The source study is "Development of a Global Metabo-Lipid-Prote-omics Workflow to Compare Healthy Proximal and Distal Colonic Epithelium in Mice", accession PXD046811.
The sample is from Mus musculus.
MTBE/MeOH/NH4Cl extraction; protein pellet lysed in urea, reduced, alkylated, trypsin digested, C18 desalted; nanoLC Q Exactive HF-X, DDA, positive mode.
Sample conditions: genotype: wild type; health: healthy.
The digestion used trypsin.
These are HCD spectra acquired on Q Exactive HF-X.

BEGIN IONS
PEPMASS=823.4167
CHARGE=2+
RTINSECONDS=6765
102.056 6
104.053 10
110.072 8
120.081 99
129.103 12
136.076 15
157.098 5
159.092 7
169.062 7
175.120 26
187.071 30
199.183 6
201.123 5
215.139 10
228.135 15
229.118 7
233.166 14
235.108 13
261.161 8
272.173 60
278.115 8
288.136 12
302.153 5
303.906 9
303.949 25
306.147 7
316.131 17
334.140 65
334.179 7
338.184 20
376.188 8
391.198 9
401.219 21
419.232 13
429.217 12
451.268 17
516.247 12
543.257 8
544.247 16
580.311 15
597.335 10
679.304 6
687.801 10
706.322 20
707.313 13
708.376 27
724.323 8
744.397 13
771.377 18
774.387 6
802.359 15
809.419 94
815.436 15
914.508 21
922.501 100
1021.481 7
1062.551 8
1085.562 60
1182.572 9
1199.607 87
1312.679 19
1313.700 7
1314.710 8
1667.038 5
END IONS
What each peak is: 102.056 a1; 120.081 immonium F; 136.076 immonium Y; 169.062 b2-H2O; 175.120 y1; 187.071 b2; 215.139 internal LT; 228.135 internal IN; 233.166 internal FI-CO; 261.161 internal FI; 278.115 internal NY; 306.147 a3; 316.131 b3-H2O; 334.140 b3; 338.184 y2; 391.198 internal INY; 429.217 b4-H2O; 451.268 y3; 543.257 b5-H2O; 544.247 b5-NH3; 580.311 y4; 706.322 b6-H2O; 707.313 b6-NH3; 708.376 y5; 724.323 b6; 809.419 y6; 922.501 y7; 1085.562 y8; 1182.572 y9-NH3; 1199.607 y9; 1312.679 y10
Candidate: EGFINYLTQELYR
Probability correct: 99%
PTMs: none
Chemical formula: C76H112N18O23
Cleavages seen: 11 of 12
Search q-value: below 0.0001
Species: Mus musculus
Observed mass: 1644.819 Da